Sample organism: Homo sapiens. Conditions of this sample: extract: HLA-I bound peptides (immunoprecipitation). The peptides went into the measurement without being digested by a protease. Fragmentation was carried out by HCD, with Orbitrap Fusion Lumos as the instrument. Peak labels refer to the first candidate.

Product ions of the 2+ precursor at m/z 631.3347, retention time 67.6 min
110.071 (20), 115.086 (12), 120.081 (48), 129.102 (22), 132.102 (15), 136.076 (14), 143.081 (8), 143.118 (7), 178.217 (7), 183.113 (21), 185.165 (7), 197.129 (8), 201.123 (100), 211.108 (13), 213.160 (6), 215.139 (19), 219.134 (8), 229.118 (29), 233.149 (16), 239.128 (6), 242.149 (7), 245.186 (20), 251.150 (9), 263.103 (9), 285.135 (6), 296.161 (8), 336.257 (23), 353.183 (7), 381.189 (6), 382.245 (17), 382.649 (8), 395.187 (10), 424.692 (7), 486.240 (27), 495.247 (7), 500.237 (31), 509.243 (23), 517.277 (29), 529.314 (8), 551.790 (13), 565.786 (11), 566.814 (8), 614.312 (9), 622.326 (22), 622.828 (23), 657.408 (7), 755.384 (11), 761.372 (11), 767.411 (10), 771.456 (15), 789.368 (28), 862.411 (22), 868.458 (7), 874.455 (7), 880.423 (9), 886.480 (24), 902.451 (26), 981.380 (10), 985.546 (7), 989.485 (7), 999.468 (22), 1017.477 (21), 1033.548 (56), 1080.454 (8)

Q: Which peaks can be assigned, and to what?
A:
a2 201.12
y8 1033.55
imm. F 120.08
b8-H2O++ 500.24
y8++ 517.28
b2 229.12
y7 886.48
precursor-H2O++ iso1 622.83
b8++ 509.24
b8-H2O 999.47
precursor-H2O++ 622.33
b7-H2O 862.41
b8 1017.48
imm. H 110.07
y2 245.19
y3 382.25
y1 132.10
y6 771.46
b2-H2O 211.11
b9++ 565.79
b7 880.42
int HI 251.15
int FD 263.10
y9++ 566.81
y4 529.31
y5 657.41
a8 989.49
int FH 285.14

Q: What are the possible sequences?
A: EVFDNKFHII, probability 0.99

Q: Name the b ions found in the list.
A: b2, b7, b8 and b9.

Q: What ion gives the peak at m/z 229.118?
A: At m/z 229.118: b2, corresponding to the first 2 residues (EV), charge 1+.

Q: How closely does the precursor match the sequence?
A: We calculate m/z 631.3324, so the error is +3.6 ppm.